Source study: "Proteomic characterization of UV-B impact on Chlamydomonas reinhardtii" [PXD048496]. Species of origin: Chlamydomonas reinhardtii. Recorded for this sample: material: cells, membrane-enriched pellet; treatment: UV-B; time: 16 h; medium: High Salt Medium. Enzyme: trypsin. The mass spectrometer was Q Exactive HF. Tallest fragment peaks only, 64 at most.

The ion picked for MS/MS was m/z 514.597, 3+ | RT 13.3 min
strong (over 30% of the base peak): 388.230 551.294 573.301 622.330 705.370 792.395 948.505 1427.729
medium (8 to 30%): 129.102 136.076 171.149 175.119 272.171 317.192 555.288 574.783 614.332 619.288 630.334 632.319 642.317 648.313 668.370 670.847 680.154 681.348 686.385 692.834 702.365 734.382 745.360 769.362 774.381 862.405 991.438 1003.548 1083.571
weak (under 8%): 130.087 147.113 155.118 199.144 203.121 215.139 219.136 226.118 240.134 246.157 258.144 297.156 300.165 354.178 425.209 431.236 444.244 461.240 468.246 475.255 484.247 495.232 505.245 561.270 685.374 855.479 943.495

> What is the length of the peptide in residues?
It contains 16 residues.

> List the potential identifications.
* AGKGSATLSM[Oxidation]AYAAAR 99%

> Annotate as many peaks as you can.
  622.330 y_6
  551.294 y_5
  792.395 y_8-CH4SO
  388.230 y_4
  573.301 b_7
  705.370 y_7-CH4SO
  555.288 b_7-H2O
  668.370 b_8-H2O
  175.119 y_1
  686.385 b_8
  769.362 y_7
  136.076 Y immonium
  317.192 y_3
  300.165 y_3-NH3
  297.156 b_4-NH3
  246.157 y_2
  240.134 b_3-NH3

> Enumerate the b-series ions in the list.
b7 and b8.